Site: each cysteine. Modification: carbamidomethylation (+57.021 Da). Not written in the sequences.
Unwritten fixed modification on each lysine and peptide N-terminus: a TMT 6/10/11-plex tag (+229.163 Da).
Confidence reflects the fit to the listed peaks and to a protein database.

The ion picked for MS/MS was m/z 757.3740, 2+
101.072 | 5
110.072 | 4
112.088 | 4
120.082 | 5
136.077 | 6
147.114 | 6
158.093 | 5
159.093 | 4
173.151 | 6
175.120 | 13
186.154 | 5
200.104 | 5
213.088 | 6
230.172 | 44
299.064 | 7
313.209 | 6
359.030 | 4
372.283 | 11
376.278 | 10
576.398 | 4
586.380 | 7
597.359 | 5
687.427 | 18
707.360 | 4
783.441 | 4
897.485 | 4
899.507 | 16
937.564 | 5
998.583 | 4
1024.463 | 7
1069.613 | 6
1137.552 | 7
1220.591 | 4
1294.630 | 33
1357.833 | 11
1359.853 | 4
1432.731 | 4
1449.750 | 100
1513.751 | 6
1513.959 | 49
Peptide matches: {"M[+15.9949]IGNWNYGTGR": "90%"}
PTMs: oxidation on M1
Chemical formula: C63[13C]4H101N18[15N]O19S
Calculated mass: 1512.7346 Da
Explained intensity: 22%
From protein: Small ribosomal subunit protein uS9 (rpsI, Q0KED8)
Residues: 1-11
Protein's organism: Cupriavidus necator
Measured neutral mass: 1512.733 Da
Residues whose order the peaks leave open: G3-G10
Fragment annotation:
cleaved tag: 230.172
y1: 175.120
y10: 1137.552
y9: 1024.463
imm(Y): 136.077
precursor: 1513.751
b4-CH4SO: 597.359
y1-NH3: 158.093
imm(W): 159.093
imm(R-NH3): 112.088

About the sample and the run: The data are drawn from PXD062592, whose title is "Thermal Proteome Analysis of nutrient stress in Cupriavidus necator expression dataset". The sample derives from Cupriavidus necator H16. Sample conditions: strain: H16; material: cells. Digestion of the proteins employed trypsin. Instrument used: Q Exactive. The software merged each recognised isotope cluster into one peak at charge 1.